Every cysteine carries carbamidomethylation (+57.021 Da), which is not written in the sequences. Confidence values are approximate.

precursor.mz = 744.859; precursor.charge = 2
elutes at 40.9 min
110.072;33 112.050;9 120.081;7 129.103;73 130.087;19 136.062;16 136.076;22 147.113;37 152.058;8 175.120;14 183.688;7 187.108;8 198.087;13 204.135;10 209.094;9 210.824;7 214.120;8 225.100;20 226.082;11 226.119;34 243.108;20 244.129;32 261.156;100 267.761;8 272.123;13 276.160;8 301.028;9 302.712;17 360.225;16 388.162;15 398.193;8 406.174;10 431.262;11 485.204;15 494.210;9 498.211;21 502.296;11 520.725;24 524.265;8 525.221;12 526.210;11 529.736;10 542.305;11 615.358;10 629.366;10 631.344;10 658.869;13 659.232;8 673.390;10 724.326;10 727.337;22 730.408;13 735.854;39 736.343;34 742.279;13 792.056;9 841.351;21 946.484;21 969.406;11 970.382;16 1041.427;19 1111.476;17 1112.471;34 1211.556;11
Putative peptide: QNYHSEVEAAVNK 99%
Modified residues: none
Chemical formula: C63H97N19O23
Calculated mass: 1487.7005 Da
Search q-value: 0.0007
Residues the ladder does not order: Q1-N2, S5-E6
Identified fragments: {"H immonium": 110.072, "y1-H2O": 129.103, "y1-NH3": 130.087, "Y immonium": 136.076, "y1": 147.113, "internal-VN": 214.120, "b2-H2O": 225.100, "b2-NH3": 226.082, "b2": 243.108, "y2-NH3": 244.129, "y2": 261.156, "internal-EAA": 272.123, "y3": 360.225, "b3-H2O": 388.162, "b3": 406.174, "y4": 431.262, "b8-H2O++": 485.204, "b8++": 494.210, "y5": 502.296, "b9-H2O++": 520.725, "b4-H2O": 525.221, "b4-NH3": 526.210, "b9++": 529.736, "y6": 631.344, "y7": 730.408, "precursor-H2O++": 735.854, "precursor-NH3++": 736.343, "b6-NH3": 742.279, "b7-NH3": 841.351, "y9": 946.484, "b8-H2O": 969.406, "b8-NH3": 970.382, "b9-NH3": 1041.427, "b10-H2O": 1111.476, "b10-NH3": 1112.471}

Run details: Species in the dataset: Caenorhabditis elegans and Homo sapiens. Digestion of the proteins employed trypsin. Peptides were fragmented with HCD and the spectra were recorded on Q Exactive HF.